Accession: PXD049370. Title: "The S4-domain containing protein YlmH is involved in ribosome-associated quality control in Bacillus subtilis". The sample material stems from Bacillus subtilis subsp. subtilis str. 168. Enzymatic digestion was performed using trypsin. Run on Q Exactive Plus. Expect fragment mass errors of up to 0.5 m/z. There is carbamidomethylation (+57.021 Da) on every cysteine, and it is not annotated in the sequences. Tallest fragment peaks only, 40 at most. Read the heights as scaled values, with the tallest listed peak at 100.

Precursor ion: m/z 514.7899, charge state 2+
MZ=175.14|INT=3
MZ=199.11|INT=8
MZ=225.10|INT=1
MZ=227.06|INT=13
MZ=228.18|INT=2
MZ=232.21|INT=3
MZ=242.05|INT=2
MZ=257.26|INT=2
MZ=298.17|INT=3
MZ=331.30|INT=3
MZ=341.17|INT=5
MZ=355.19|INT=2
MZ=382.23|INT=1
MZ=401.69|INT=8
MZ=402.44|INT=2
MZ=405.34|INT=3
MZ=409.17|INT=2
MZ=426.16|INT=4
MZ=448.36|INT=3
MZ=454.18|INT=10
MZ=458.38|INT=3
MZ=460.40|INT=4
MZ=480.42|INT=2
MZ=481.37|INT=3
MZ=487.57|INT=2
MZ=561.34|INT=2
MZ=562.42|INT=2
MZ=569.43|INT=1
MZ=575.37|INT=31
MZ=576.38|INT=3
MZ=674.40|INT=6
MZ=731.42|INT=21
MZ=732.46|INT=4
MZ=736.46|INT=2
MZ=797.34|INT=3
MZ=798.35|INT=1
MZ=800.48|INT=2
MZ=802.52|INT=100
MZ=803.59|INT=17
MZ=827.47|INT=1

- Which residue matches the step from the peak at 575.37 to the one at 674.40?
  The peaks are 99.03 apart, matching valine (V) with residue mass 99.07.

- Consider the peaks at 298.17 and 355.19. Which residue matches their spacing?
  With a residue mass of 57.02, glycine (G) matches the gap of 57.02.

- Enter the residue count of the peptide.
  10 residues long.

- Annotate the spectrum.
  802.52 → y8
575.37 → y5
731.42 → y7
803.59 → y8 13C
227.06 → b2
454.18 → b5
199.11 → a2
674.40 → y6
460.40 → y4
732.46 → y7 13C
298.17 → b3
175.14 → y1
331.30 → y3
576.38 → y5 13C
797.34 → b8
232.21 → y2
458.38 → y9(2+)
355.19 → b4
798.35 → b8 13C
569.43 → b6

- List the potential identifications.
  1. LIAGVDEVGR (0.99)

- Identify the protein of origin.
  Ribonuclease HII (rnhB, O31744), residues 73 to 82.

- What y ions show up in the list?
  y1, y2, y3, y4, y5, y6, y7, y8 and y9.

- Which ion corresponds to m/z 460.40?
  m/z 460.40 = y4; the last 4 residues (EVGR), charge 1+.